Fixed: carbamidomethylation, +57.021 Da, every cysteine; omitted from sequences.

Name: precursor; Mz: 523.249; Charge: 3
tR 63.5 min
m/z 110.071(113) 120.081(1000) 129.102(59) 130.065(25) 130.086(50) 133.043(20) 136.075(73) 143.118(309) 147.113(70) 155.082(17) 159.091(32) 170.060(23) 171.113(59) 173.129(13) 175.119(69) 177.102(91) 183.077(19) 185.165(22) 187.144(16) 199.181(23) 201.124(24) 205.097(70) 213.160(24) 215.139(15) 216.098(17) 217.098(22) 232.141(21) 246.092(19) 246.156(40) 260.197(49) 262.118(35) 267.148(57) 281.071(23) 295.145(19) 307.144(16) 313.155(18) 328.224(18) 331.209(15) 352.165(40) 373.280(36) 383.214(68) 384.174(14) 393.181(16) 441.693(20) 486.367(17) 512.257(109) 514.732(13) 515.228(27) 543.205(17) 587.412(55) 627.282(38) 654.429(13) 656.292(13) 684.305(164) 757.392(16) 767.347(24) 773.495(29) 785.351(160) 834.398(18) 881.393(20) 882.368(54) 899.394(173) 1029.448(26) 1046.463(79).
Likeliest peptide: GIFGFFNTGDEHAR - confident, 99%
PTMs: none
Monoisotopic mass: 1566.7215 Da
Intensity explained: 74%
Cleavages seen: 10 of 13
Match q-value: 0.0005
Observed mass: 1566.725 Da
Residues the ladder does not order: G1-I2, F3-F5
Peak annotations:
110.071 → immonium H
120.081 → immonium F
143.118 → a2
171.113 → b2
175.119 → y1
177.102 → int. FG-28
205.097 → int. FG
216.098 → int. NT
246.156 → y2
262.118 → int. FN
267.148 → int. FF-28
295.145 → int. FF
352.165 → int. FGF
383.214 → y3
384.174 → y7-18^2
393.181 → y7^2
512.257 → y4
514.732 → y9-18^2
627.282 → y5
684.305 → y6
767.347 → y7-18
785.351 → y7
881.393 → y8-18
882.368 → y8-17
899.394 → y8
1046.463 → y9

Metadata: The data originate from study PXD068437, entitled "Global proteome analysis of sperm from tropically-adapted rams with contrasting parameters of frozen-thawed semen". The sample was prepared from Ovis aries. Label-free shotgun proteomics of sperm from tropically adapted hair rams classified as high or low semen freezability based on the loss of post-thaw motility. Each ram contributed two pooled sperm samples, from odd- and even-numbered collection days, each run in technical duplicate. The aim was to find proteins linked to sperm cryotolerance. Proteins were proteolysed with trypsin. For these measurements the instrument was Q Exactive Plus.